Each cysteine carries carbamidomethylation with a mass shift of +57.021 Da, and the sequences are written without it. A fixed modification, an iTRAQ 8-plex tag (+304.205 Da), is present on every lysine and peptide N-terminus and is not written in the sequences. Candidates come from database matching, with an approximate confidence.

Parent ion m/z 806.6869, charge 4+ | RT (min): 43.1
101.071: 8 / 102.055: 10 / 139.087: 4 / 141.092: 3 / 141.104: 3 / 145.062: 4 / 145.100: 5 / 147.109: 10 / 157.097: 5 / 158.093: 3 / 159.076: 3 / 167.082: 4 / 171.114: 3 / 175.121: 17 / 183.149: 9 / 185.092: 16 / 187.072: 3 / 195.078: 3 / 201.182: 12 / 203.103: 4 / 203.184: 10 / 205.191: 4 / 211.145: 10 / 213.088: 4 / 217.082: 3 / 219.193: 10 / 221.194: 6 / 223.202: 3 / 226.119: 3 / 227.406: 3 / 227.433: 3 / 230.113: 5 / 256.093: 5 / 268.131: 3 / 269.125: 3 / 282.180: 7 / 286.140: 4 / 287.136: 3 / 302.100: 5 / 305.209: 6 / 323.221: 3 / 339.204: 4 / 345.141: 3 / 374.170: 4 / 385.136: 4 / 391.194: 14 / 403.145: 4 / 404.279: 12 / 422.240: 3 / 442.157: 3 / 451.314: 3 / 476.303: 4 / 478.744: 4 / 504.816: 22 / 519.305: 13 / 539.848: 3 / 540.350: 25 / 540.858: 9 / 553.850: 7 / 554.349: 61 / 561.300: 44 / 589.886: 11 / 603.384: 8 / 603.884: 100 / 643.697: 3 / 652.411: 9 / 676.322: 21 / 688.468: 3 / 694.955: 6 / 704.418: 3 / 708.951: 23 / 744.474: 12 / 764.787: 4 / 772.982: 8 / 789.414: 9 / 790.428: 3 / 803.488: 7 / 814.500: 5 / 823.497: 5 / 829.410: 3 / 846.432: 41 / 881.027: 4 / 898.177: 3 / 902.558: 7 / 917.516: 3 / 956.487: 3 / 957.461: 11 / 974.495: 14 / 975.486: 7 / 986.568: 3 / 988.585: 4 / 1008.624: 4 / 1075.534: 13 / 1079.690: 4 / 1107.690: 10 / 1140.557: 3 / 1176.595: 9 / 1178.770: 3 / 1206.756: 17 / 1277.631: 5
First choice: VDKGVVPLAGTDGETTTQGLDGLSER (98%)
Monoisotopic mass: 3222.7193 Da
Explained intensity: 72%
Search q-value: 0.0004
Protein: Fructose-bisphosphate aldolase (ALDOC, A0A452DZ70)
Location: 238-263
Fragment assignments:
  101.071 imm. Q
  102.055 imm. E
  157.097 int GV
  158.093 y1-NH3
  159.076 int GT
  175.121 y1
  183.149 int PL-CO
  185.092 int TT-H2O
  187.072 int GE
  203.103 int TT
  211.145 int PL
  217.082 int TD
  230.113 int TQ
  282.180 int PLA
  286.140 int GLD
  287.136 y2-NH3
  305.209 whole tag
  339.204 int PLAG
  345.141 int AGTD
  374.170 y3-NH3
  391.194 y3
  403.145 int TDGE
  404.279 b1
  476.303 b3++
  478.744 y9-H2O++
  504.816 b4++
  519.305 b2
  554.349 b5++
  561.300 y5
  603.884 b6++
  652.411 b7++
  676.322 y6
  688.468 int KGVV
  704.418 int DKGV
  708.951 b8++
  744.474 b9++
  772.982 b10++
  789.414 y7
  814.500 b11-H2O++
  823.497 b11++
  829.410 y8-NH3
  846.432 y8
  881.027 b12++
  956.487 y9-H2O
  957.461 y9-NH3
  974.495 y9
  1008.624 b4
  1075.534 y10
  1107.690 b5
  1176.595 y11
  1178.770 a6
  1206.756 b6
  1277.631 y12

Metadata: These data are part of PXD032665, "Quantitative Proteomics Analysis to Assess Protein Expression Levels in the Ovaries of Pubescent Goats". Sample species: Capra hircus. Conditions of this sample: strain: Anhui white goat; material: ovary; itraq mix: prepubertal and pubertal ovaries. Proteins were proteolysed with trypsin. Data acquired on Q Exactive HF.